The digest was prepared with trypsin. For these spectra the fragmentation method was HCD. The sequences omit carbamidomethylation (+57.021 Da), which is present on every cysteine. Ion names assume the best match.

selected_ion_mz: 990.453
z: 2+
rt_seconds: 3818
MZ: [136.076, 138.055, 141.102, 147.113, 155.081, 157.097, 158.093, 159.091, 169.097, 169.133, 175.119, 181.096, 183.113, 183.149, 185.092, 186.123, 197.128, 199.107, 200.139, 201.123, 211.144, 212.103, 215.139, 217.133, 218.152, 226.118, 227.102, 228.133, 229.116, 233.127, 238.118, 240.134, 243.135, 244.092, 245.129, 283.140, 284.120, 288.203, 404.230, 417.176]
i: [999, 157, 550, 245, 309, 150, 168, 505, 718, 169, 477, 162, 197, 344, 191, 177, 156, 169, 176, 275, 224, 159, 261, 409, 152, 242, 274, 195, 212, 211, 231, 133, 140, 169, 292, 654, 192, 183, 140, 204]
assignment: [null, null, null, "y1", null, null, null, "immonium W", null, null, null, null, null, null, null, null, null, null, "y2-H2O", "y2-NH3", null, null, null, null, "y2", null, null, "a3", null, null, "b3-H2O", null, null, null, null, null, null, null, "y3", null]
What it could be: {"SAPANPFGDAFSGPEMWAK": "60%"}